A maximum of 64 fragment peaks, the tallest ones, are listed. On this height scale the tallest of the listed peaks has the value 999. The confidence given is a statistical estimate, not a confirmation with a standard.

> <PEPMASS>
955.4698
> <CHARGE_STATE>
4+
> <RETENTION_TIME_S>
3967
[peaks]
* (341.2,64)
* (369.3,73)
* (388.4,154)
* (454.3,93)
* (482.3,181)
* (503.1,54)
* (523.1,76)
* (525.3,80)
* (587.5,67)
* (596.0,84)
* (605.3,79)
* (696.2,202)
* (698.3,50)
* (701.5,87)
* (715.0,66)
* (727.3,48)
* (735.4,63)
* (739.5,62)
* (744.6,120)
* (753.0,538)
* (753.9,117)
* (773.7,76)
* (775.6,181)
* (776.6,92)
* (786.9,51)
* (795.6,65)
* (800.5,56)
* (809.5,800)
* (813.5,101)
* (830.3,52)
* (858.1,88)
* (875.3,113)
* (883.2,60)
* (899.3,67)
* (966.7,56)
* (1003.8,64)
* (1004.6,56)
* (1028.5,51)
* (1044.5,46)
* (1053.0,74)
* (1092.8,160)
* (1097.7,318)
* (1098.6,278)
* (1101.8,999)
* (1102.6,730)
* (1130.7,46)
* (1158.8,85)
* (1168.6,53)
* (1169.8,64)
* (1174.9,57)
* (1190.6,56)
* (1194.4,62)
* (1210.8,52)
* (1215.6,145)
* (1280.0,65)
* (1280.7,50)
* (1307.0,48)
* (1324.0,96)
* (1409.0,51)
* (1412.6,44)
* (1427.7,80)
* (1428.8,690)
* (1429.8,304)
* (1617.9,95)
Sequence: N(deam)GVHTLDHEWAENLPVTFAAEVVDEPGN(deam)HIPRPR - 0.45; or NGVHTLDHEWAEN(deam)LPVTFAAEVVDEPGN(deam)HIPRPR - 0.15; or N(deam)GVHTLDHEWAENLPVTFAAEVVDEPGNHIPR(cit)PR - 0.15
Precursor neutral mass: 3817.850 Da
Identified fragments for the first candidate:
- 1101.8: y20(2+)
- 809.5: b14(2+)
- 753.0: b13(2+)
- 696.2: b12(2+)
- 775.6: y6
- 482.3: a5
- 1092.8: y20-18(2+)
- 388.4: y6(2+)
- 875.3: b8
- 1324.0: b24(2+)
- 1617.9: b14
- 776.6: y6 isotope
- 858.1: b15(2+)
- 596.0: b10(2+)
- 1427.7: b26-18(2+)
- 525.3: y4
- 523.1: y9(2+)
- 1053.0: y19(2+)
- 1280.0: y23(2+)
- 1003.8: y18(2+)
- 1190.6: b10

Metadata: Biological source: Cutibacterium granulosum DSM 20700. Proteolysis was carried out with trypsin. Spectra were acquired by CID fragmentation; the instrument was Orbitrap Fusion Lumos. The fragment scans are low resolution (about ±0.5 m/z).